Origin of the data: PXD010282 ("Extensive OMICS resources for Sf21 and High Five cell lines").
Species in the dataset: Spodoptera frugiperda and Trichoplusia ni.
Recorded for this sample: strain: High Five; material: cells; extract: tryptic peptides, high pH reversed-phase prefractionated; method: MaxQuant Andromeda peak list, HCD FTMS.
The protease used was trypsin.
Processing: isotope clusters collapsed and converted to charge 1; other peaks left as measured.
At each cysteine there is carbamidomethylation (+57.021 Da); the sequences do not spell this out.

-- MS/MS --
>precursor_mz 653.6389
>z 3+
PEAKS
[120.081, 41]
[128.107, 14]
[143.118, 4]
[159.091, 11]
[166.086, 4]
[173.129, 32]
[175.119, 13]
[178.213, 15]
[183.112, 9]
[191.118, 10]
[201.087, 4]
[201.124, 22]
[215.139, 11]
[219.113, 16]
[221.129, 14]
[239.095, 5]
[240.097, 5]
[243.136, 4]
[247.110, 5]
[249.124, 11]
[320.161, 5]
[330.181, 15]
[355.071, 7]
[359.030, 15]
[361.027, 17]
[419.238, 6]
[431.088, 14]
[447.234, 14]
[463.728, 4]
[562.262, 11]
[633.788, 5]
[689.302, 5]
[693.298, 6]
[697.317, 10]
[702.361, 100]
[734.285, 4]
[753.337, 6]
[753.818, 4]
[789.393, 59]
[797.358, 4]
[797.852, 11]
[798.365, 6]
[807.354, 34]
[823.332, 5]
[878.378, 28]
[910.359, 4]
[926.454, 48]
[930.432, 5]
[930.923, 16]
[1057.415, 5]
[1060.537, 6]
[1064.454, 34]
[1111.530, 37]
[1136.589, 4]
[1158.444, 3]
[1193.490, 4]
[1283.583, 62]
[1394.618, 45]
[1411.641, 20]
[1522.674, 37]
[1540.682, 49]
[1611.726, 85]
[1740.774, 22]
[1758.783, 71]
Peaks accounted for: immonium F 120.081; a2 173.129; y1 175.119; b2-H2O 183.112; internal FA-CO 191.118; internal AE 201.087; b2 201.124; internal FA 219.113; internal TF-CO 221.129; internal TF 249.124; internal TFA 320.161; b3-H2O 330.181; y3 419.238; y8^2+ 463.728; y12-NH3^2+ 633.788; b14-H2O^2+ 697.317; y6 702.361; y7 789.393; y15-H2O^2+ 797.358; y15-NH3^2+ 797.852; y8 926.454; y17^2+ 930.432; y10 1111.530; y12 1283.583; b14-NH3 1394.618; b14 1411.641; b15-H2O 1522.674; b15 1540.682; y15 1611.726; y16-H2O 1740.774; y16 1758.783
Proposed sequence: VTFAEQGDGQHSPGEMLR (almost certain)
Elemental formula: C82H127N25O29S
Monoisotopic mass: 1957.8952 Da
Mass error: -0.2 ppm
Bond coverage: 11 of 17
Observed mass: 1957.895 Da